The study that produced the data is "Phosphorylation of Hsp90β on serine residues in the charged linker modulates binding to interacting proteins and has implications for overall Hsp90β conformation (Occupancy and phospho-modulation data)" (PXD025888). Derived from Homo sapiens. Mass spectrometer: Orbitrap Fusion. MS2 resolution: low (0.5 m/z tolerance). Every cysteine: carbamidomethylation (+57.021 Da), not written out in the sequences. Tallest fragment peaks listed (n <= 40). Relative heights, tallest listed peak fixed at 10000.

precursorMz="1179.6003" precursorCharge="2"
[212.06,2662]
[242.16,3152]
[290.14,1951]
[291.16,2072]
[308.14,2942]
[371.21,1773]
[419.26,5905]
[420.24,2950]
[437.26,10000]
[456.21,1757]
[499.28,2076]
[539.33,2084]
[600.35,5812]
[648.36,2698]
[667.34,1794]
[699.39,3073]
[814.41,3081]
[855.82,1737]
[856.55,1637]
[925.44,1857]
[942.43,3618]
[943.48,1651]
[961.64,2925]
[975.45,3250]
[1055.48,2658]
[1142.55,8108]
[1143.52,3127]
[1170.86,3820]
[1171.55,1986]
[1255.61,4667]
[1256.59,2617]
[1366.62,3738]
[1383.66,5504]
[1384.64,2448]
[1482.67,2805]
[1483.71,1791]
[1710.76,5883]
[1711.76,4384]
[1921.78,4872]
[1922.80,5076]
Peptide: GNK(+8)EPNPMVQLSIQDVTQESK(+8)
Assignment confidence: 0.99
Calculated mass: 2357.1868 Da | Error: -0.3 ppm | Share of listed intensity explained: 91% | Cleavages seen: 15 of 20 | From protein: Extended synaptotagmin-1 (ESYT1, Q9BSJ8) | Residues: 495-515 | Order not shown by the fragments: G1-K3, P5-N6, P7-M8, S20-K21
Explained peaks: 437.26 b4 | 1142.55 y10 | 419.26 b4-18 | 1710.76 y15 | 600.35 y5 | 1383.66 y12 | 1922.80 y17 M+1 | 1921.78 y17 | 1255.61 y11 | 1711.76 y15 M+1 | 1170.86 precursor-18(2+) | 1366.62 y12-17 | 942.43 y8 | 975.45 b9 | 242.16 y2 | 1143.52 y10 M+1 | 814.41 y7 | 699.39 y6 | 308.14 b3 | 961.64 y17(2+) | 1482.67 y13 | 648.36 b6 | 1055.48 y9 | 1256.59 y11 M+1 | 1384.64 y12 M+1 | 499.28 y4 | 291.16 b3-17 | 1171.55 precursor-17(2+) | 290.14 b3-18 | 925.44 y8-17 | 1483.71 y13 M+1 | 371.21 y3 | 855.82 y15(2+) | 943.48 y8 M+1